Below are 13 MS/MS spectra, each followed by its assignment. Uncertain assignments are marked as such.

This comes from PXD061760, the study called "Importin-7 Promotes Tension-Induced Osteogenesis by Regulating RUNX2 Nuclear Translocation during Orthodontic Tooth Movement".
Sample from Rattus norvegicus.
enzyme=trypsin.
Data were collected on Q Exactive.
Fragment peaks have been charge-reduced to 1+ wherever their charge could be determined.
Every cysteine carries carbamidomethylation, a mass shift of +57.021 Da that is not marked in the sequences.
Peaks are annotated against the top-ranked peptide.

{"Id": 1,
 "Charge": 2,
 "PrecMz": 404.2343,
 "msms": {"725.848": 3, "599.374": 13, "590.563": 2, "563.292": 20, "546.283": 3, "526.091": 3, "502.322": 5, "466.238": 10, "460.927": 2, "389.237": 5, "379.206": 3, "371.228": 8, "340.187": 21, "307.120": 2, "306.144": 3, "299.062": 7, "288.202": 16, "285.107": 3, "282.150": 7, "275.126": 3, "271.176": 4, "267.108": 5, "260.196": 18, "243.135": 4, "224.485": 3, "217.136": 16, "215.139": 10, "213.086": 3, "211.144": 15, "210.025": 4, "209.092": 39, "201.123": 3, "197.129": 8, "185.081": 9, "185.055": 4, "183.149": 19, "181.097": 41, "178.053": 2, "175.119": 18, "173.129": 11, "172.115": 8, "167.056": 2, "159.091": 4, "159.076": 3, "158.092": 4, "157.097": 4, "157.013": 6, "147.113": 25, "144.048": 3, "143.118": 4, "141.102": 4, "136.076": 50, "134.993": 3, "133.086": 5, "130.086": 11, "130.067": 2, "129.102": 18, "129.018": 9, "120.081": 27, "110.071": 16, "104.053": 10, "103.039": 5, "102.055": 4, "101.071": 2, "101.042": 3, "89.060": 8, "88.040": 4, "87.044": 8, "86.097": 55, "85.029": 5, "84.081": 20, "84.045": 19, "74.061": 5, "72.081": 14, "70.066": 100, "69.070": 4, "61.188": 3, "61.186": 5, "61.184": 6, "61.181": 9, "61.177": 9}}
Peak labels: 147.113 is y1 +K | 260.196 is y2 +L | 389.237 is y3 +E | 502.322 is y4 +L | 159.076 is b2 +SA | 306.144 is b3 +F | 129.102 is y1-H2O | 130.086 is y1-NH3 | 371.228 is y3-H2O | 84.045 is immonium E-H2O | 84.081 is immonium K-NH3 | 86.097 is immonium L/I | 102.055 is immonium E | 120.081 is immonium F
Putative peptide: SAFLELK [about even, 50%]

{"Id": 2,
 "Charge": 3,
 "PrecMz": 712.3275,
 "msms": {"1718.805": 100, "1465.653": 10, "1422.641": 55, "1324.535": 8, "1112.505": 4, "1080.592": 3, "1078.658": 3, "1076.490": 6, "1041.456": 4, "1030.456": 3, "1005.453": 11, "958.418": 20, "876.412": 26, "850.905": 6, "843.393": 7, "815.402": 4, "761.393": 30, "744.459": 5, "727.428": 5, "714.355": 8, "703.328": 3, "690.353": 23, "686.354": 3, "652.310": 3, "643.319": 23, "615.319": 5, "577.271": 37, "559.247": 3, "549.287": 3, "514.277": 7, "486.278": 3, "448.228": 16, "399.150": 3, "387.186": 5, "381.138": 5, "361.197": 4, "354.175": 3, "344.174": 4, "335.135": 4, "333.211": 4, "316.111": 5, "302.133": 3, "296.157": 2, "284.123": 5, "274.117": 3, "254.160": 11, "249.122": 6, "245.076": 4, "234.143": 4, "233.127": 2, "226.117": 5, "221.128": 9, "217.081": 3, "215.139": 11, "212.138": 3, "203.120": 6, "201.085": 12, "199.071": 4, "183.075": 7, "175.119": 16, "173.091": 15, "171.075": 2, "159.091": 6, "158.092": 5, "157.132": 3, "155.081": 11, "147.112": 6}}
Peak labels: 175.119 is y1 +R | 361.197 is y2 +W | 448.228 is y3 +S | 577.271 is y4 +E | 690.353 is y5 +I | 761.393 is y6 +A | 876.412 is y7 +N[Deamidated] | 1005.453 is y8 +E | 1076.490 is y9 +A | 1465.653 is y12 +PYE | 1718.805 is y14 +PR | 201.085 is b2 +EA | 302.133 is b3 +T | 158.092 is y1-NH3 | 344.174 is y2-NH3 | 850.905 is y14-H2O(2+) | 183.075 is b2-H2O | 284.123 is b3-H2O | 399.150 is b4-H2O | 652.310 is b6-H2O | 1041.456 is b9-H2O | 1112.505 is b10-H2O | 173.091 is a2 | 199.071 is TD-H2O internal | 217.081 is TD internal | 245.076 is EN[Deamidated] internal | 254.160 is PR internal | 274.117 is SW internal | 316.111 is AEN[Deamidated] internal | 514.277 is PRPY internal | 643.319 is PRPYE internal | 714.355 is PRPYEA internal | 159.091 is immonium W
Putative peptide: EATDPRPYEAEN[Deamidated]AIESWR [almost certain, 99%]

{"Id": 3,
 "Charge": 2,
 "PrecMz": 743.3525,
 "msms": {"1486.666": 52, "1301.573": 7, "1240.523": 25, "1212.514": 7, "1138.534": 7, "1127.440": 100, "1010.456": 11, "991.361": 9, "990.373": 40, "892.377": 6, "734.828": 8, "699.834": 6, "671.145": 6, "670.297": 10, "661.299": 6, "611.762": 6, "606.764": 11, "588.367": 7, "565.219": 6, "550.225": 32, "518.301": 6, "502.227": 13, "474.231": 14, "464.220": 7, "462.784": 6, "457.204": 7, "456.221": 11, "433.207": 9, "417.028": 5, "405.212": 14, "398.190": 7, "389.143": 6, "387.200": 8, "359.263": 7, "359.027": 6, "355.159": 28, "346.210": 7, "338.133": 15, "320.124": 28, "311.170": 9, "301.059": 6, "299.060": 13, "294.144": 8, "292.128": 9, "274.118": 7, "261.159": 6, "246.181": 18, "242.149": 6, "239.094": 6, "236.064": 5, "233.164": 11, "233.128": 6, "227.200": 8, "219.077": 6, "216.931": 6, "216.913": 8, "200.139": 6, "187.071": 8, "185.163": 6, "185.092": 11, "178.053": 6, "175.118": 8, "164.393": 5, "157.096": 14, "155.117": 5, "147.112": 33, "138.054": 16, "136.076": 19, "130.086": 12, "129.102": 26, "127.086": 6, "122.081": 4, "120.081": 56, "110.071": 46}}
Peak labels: 147.112 is y1 +K | 246.181 is y2 +V | 359.263 is y3 +L | 1138.534 is y9 | 699.834 is y11(2+) +PY | 185.092 is b2 +SP | 990.373 is b8 | 1127.440 is b9 +H | 1240.523 is b10 +L | 670.297 is b11(2+) +V | 129.102 is y1-H2O | 130.086 is y1-NH3 | 611.762 is b10-H2O(2+) | 661.299 is b11-H2O(2+) | 157.096 is a2 | 734.828 is precursor-NH3(2+) | 292.128 is YQ internal | 110.071 is immonium H | 120.081 is immonium F | 136.076 is immonium Y
Putative peptide: SPYQEFTDHLVK + a sodium ion in place of a proton (+21.982 Da) (site open) [highly likely, 90%]

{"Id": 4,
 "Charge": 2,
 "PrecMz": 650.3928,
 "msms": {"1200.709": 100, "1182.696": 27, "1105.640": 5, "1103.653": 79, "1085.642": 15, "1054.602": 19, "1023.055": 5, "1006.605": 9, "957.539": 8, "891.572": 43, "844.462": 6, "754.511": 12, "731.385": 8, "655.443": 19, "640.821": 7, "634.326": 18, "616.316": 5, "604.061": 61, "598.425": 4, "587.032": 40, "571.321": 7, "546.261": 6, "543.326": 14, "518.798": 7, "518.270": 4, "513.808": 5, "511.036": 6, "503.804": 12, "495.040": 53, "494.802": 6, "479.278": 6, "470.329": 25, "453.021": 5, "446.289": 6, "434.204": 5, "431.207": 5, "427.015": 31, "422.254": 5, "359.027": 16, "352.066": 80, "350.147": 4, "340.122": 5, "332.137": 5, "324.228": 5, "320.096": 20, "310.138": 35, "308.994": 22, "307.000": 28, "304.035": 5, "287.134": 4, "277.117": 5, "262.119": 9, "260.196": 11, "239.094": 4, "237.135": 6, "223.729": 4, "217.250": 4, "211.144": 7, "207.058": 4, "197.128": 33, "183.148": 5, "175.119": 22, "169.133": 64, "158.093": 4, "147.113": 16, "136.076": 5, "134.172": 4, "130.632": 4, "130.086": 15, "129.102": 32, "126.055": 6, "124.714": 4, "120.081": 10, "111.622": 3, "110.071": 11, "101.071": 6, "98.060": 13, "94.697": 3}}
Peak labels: 147.113 is y1 +K | 260.196 is y2 +L | 470.329 is y4 +PL | 598.425 is y5 +K | 655.443 is y6 +G | 754.511 is y7 +V | 891.572 is y8 +H | 446.289 is y8(2+) | 1006.605 is y9 +N[Deamidated] | 503.804 is y9(2+) | 1103.653 is y10 +P | 1200.709 is y11 +P | 197.128 is b2 +VP | 546.261 is b5 +PN[Deamidated]H | 129.102 is y1-H2O | 130.086 is y1-NH3 | 169.133 is a2 | 518.270 is a5 | 310.138 is PPN[Deamidated] internal | 324.228 is PLL internal | 350.147 is PN[Deamidated]H internal | 634.326 is PN[Deamidated]HVGK internal | 110.071 is immonium H
Putative peptide: VPPN[Deamidated]HVGKPLLK [almost certain, 99%]

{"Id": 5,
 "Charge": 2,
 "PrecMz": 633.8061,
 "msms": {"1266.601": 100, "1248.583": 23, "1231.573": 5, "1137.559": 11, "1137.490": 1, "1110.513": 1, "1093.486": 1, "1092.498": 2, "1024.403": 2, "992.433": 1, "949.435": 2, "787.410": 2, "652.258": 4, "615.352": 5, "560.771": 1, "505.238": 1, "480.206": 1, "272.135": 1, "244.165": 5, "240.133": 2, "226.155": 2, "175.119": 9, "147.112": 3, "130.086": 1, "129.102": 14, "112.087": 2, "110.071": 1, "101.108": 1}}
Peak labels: 175.119 is y1 +R | 615.352 is y6 | 787.410 is y8 +GD | 505.238 is y10(2+) +AE[Cation:Na] | 1137.559 is y11 +K | 480.206 is b4 | 652.258 is b6 +GD | 1092.498 is b11 | 272.135 is y2-NH3 | 992.433 is y10-NH3 | 560.771 is y11-NH3(2+) | 240.133 is b2-H2O | 1266.601 is precursor | 101.108 is immonium K | 112.087 is immonium R-NH3
Putative peptide: EKAEGDAAALNR plus a sodium ion in place of a proton (+21.982 Da), site not determined [about even, 40%]

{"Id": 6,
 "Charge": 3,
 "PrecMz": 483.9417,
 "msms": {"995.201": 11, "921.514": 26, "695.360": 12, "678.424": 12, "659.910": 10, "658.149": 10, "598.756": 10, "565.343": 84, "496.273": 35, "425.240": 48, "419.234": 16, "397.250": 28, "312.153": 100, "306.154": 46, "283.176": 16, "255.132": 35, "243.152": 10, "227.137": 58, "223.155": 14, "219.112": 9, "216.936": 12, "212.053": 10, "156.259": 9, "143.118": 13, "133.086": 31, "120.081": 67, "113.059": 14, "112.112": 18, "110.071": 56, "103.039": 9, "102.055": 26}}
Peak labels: 397.250 is y3 +HIK | 565.343 is y5 +PA | 283.176 is y5(2+) | 678.424 is y6 +I | 255.132 is b2 +[Delta:H(2)C(2)]-DL | 312.153 is b3 +G | 425.240 is b4 +L | 496.273 is b5 +A | 227.137 is a2 | 219.112 is AF internal | 306.154 is PAH internal | 419.234 is IPAH internal | 102.055 is immonium E | 110.071 is immonium H | 120.081 is immonium F
Putative peptide: [Delta:H(2)C(2)]-DLGLAFEIPAHIK [highly likely, 90%]

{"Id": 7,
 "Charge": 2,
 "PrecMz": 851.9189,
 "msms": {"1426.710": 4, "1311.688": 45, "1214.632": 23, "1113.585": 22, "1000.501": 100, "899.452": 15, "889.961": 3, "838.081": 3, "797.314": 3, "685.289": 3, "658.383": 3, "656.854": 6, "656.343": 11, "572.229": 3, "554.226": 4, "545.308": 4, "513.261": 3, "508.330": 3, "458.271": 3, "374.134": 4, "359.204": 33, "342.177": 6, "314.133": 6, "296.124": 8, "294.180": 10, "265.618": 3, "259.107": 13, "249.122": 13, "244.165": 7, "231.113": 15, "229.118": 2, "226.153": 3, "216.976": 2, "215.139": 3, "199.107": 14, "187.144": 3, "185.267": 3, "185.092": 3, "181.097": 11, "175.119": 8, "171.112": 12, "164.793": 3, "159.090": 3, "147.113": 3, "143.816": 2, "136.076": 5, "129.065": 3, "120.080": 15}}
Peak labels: 175.119 is y1 +R | 359.204 is y3 +PS | 458.271 is y4 +V | 545.308 is y5 +S | 658.383 is y6 +L | 899.452 is y9 +D[Dehydrated]GS | 1000.501 is y10 +T | 1113.585 is y11 +I | 1214.632 is y12 +T | 1311.688 is y13 +P | 656.343 is y13(2+) | 1426.710 is y14 +D | 342.177 is y3-NH3 | 259.107 is b2-H2O | 374.134 is b3-H2O | 572.229 is b5-H2O | 249.122 is a2 | 171.112 is PT-CO internal | 181.097 is PT-H2O internal | 185.092 is PS internal | 187.144 is TI-CO internal | 199.107 is PT internal | 215.139 is TI internal | 296.124 is DPT-H2O internal | 314.133 is DPT internal | 120.080 is immonium F
Putative peptide: EFDPTITD[Dehydrated]GSLSVPSR [more likely than not, 65%]; EFDPTITDGS[Dehydrated]LSVPSR [less likely, 20%]

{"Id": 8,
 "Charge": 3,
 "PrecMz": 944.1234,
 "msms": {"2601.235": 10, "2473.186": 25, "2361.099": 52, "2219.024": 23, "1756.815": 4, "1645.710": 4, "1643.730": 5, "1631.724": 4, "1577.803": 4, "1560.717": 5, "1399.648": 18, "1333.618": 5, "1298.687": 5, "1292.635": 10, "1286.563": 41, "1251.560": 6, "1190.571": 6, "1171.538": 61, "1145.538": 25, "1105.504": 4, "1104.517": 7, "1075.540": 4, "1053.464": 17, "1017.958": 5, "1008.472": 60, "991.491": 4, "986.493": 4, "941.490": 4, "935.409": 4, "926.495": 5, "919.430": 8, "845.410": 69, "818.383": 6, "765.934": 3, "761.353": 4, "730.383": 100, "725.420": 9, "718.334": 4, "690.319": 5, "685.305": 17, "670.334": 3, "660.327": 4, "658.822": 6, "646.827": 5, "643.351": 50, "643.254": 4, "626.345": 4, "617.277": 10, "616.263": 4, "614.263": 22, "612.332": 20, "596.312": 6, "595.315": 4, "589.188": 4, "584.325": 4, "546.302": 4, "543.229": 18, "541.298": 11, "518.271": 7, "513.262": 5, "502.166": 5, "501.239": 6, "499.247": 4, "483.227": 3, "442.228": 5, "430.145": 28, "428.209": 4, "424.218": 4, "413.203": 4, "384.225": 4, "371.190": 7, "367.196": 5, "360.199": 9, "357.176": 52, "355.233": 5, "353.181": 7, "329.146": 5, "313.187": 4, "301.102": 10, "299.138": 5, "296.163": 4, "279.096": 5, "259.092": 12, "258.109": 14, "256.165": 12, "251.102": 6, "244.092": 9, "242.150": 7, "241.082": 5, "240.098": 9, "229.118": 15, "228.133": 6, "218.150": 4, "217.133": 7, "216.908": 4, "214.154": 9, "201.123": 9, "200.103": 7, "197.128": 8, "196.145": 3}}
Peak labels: 360.199 is y3 +NAR | 546.302 is y5 +SV | 643.351 is y6 +P | 730.383 is y7 +S | 845.410 is y8 +D | 1008.472 is y9 +Y | 1171.538 is y10 +Y | 1286.563 is y11 +D | 1399.648 is y12 +L | 1017.958 is y17(2+) | 1053.464 is y18(2+) +A | 2219.024 is y19 +I | 1145.538 is y20(2+) +A | 2361.099 is y21 +A | 229.118 is b2 +VE | 357.176 is b3 +Q | 541.298 is b5 +IA | 612.332 is b6 +A | 725.420 is b7 +I | 1075.540 is b10 +AQE[Cation:Na] | 201.123 is a2 | 200.103 is AQ internal | 214.154 is QI-CO internal | 228.133 is LN internal | 240.098 is EQ-H2O internal | 242.150 is QI internal | 244.092 is NE internal | 251.102 is DY-CO internal | 256.165 is IAA internal | 258.109 is EQ internal | 279.096 is DY internal | 313.187 is QIA internal | 353.181 is EQI-H2O internal | 371.190 is EQI internal | 384.225 is QIAA internal | 442.228 is EQIA internal
Putative peptide: VEQIAAIAQELNELDYYDSPSVNAR, carrying a sodium ion in place of a proton (+21.982 Da) at an undetermined site [highly likely, 90%]

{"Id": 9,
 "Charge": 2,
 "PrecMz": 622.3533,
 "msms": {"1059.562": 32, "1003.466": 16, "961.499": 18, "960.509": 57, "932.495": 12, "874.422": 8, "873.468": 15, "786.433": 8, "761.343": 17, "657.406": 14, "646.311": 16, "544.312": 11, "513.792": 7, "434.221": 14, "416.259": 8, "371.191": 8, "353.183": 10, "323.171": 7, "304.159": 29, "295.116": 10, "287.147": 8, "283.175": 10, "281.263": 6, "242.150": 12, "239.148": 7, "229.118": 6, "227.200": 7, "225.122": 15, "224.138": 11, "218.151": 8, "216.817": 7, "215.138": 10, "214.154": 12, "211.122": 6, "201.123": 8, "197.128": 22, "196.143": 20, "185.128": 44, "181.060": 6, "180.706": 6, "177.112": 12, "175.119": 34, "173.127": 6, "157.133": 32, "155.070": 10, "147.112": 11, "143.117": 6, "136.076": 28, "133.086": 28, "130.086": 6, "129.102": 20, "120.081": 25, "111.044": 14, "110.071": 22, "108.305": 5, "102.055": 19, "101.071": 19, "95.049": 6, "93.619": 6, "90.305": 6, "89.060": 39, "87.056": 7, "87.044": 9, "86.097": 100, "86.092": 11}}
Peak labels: 175.119 is y1 +R | 416.259 is y3 +IQ | 544.312 is y4 +Q | 657.406 is y5 +L | 786.433 is y6 +E | 873.468 is y7 +S | 960.509 is y8 +S | 1059.562 is y9 +V | 185.128 is b2 +LA | 157.133 is a2 | 353.183 is ELQ-H2O internal | 371.191 is ELQ internal | 86.097 is immonium L/I | 101.071 is immonium Q | 102.055 is immonium E
Putative peptide: LAVSSELQIQR [almost certain, 99%]

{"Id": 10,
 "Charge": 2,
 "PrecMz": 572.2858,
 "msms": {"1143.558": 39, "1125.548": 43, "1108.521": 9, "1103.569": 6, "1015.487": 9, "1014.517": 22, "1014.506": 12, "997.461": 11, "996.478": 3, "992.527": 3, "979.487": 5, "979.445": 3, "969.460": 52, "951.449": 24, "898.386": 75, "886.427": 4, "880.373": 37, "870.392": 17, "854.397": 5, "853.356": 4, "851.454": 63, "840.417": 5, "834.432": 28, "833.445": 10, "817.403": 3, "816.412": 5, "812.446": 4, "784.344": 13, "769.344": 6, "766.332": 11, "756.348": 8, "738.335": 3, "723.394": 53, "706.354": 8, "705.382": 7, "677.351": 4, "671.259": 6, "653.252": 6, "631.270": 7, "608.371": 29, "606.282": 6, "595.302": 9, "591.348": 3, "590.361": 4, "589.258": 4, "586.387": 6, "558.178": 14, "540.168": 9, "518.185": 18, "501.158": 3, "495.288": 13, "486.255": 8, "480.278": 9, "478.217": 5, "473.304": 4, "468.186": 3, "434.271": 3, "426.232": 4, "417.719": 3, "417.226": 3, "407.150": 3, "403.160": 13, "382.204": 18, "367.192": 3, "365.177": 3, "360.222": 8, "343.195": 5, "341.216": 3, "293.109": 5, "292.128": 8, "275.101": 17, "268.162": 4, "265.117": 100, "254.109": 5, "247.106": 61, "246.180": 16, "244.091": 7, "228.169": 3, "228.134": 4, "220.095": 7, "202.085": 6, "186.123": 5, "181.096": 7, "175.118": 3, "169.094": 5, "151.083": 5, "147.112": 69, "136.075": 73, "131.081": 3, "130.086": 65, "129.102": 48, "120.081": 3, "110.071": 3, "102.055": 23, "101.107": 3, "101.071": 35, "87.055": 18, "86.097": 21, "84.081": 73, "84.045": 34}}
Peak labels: 147.112 is y1 +K | 246.180 is y2 +V | 360.222 is y3 +N | 473.304 is y4 +L | 586.387 is y5 +L | 723.394 is y6 +D[Cation:Na] | 851.454 is y7 +Q | 426.232 is y7(2+) | 1014.517 is y8 +Y | 293.109 is b2 +EY | 558.178 is b4 +QD[Cation:Na] | 671.259 is b5 +L | 784.344 is b6 +L | 898.386 is b7 +N | 997.461 is b8 +V | 129.102 is y1-H2O | 130.086 is y1-NH3 | 228.169 is y2-H2O | 343.195 is y3-NH3 | 705.382 is y6-H2O | 833.445 is y7-H2O | 834.432 is y7-NH3 | 417.226 is y7-H2O(2+) | 417.719 is y7-NH3(2+) | 275.101 is b2-H2O | 403.160 is b3-H2O | 540.168 is b4-H2O | 653.252 is b5-H2O | 766.332 is b6-H2O | 880.373 is b7-H2O | 979.445 is b8-H2O | 102.055 is a1 | 265.117 is a2 | 756.348 is a6 | 870.392 is a7 | 969.460 is a8 | 1143.558 is precursor | 228.134 is LN internal | 292.128 is YQ internal | 341.216 is LLN internal | 84.045 is immonium E-H2O | 84.081 is immonium K-NH3 | 86.097 is immonium L/I | 87.055 is immonium N | 101.071 is immonium Q | 101.107 is immonium K | 136.075 is immonium Y
Putative peptide: EYQDLLNVK plus a sodium ion in place of a proton (+21.982 Da), site not determined [highly likely, 90%]

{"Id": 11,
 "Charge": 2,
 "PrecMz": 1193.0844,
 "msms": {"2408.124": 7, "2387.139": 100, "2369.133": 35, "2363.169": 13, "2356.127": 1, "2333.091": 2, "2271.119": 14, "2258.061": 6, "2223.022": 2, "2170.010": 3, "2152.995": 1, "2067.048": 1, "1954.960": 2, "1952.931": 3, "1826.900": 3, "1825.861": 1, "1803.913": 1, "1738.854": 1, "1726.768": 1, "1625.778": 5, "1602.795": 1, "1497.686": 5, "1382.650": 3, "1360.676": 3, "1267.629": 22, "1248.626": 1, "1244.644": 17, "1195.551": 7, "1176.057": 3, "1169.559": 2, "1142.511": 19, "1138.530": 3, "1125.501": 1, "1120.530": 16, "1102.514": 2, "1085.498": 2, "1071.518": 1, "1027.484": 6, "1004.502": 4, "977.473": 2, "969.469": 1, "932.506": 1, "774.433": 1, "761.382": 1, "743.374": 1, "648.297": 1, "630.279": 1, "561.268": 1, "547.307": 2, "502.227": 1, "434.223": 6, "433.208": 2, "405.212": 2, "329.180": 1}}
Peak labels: 1244.644 is y11 | 1952.931 is y17 | 433.208 is b4 | 1004.502 is b9
Putative peptide: ATLM[Oxidation]IETIDDHDVKTSKSNTK with a sodium ion in place of a proton (+21.982 Da) (unlocalised) [less likely, 35%]; FGEVGSAARWKAM[Oxidation]TEDWLWK isolated at M+1 [less likely, 5%]

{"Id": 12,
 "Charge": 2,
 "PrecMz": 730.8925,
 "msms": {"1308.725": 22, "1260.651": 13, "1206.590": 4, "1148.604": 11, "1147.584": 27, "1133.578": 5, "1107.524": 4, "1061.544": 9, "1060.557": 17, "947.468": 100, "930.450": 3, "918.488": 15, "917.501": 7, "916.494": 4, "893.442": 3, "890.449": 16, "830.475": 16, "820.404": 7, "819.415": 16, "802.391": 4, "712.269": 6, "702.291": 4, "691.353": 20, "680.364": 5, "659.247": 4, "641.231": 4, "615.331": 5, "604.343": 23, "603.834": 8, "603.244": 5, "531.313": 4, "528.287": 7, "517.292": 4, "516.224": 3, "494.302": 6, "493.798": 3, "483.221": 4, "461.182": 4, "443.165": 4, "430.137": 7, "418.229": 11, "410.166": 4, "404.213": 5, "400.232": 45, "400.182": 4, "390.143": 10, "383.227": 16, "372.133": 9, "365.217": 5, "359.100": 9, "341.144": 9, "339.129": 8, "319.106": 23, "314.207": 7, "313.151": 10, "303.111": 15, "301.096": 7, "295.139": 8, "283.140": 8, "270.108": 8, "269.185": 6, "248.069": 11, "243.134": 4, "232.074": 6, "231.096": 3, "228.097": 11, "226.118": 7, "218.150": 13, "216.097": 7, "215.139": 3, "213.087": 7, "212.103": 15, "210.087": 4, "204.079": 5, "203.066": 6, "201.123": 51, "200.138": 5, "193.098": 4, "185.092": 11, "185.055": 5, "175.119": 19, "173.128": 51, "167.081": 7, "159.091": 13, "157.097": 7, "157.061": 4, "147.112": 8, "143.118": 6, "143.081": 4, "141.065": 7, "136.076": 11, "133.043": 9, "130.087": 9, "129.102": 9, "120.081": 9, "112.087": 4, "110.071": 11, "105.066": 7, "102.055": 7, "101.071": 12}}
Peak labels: 175.119 is y1 +R | 400.232 is y3 +PQ | 528.287 is y4 +Q | 691.353 is y5 +Y | 819.415 is y6 +Q | 890.449 is y7 +A | 947.468 is y8 +G | 1060.557 is y9 +L | 1147.584 is y10 +S | 1260.651 is y11 +L | 201.123 is b2 +SL | 314.207 is b3 +L | 802.391 is y6-NH3 | 930.450 is y8-NH3 | 383.227 is b4-H2O | 173.128 is a2 | 226.118 is QP internal | 101.071 is immonium Q | 112.087 is immonium R-NH3 | 136.076 is immonium Y
Putative peptide: SLLSLGAQYQPQR [almost certain, 99%]

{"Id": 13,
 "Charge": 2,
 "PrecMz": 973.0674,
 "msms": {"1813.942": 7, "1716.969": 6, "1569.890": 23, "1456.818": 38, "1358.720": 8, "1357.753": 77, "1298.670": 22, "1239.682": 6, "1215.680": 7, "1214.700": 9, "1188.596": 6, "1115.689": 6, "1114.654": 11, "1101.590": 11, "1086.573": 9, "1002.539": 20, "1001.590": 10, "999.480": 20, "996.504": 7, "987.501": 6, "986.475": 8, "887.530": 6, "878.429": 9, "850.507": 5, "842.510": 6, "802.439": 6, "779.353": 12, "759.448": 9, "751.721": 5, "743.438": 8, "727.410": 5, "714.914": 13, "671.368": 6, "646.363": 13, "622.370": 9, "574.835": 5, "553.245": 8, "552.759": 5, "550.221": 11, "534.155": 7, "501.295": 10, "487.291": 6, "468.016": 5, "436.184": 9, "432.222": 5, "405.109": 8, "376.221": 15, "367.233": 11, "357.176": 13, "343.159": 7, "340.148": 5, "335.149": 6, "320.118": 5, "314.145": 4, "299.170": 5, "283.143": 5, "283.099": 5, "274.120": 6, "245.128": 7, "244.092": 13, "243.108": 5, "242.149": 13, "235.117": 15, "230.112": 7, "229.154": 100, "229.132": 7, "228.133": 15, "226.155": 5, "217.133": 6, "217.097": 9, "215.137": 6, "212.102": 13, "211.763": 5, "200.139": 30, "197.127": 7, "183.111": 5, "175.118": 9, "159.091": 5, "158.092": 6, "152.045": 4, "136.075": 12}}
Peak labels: 229.154 is y2 +PL | 376.221 is y3 +F | 228.133 is b2 +NL | 1001.590 is b9 | 501.295 is b9(2+) | 1357.753 is b12 +IQD | 1456.818 is b13 +V | 1569.890 is b14 +I | 1716.969 is b15 +F | 200.139 is a2 | 299.170 is IQG internal | 343.159 is QDV internal | 357.176 is IQD internal | 646.363 is PHIQGI internal
Putative peptide: NLKPHIQGIIQDVIFPL [more likely than not, 80%]